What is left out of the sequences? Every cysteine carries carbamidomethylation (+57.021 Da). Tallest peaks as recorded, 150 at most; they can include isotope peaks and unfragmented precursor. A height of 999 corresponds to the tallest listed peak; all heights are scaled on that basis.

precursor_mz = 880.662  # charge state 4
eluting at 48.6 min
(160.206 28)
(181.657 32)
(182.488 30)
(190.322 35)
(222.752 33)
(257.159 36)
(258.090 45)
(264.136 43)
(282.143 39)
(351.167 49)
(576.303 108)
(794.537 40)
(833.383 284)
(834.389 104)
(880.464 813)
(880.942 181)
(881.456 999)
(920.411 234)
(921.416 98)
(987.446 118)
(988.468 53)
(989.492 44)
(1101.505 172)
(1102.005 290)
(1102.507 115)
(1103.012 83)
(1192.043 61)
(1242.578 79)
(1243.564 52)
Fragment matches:
576.30: y6
833.38: y8
920.41: y9
987.45: b8
1101.51: b20++
1192.04: b22-NH3++
1242.58: b23-NH3++
258.09: PC internal
834.39: y8 13C
921.42: y9 13C
1102.01: b20++ 13C
1102.51: b20++ 13C2
1103.01: b20++ 13C3
What it could be:
1. YRPENTPEPVSTSVSHYGAEPTTVSPCPSSSAK, 60%
2. other, 40%
Precursor neutral mass: 3518.619 Da

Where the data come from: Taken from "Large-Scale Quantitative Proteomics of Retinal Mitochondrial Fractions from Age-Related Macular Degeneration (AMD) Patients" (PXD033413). Sample from Homo sapiens. Sample details: material: retinal pigment epithelium, organelle-enriched fraction; clinical group: early AMD (Minnesota Grading System stage 2). Peptides were generated by digestion with trypsin. Spectra were acquired on Orbitrap Fusion Lumos.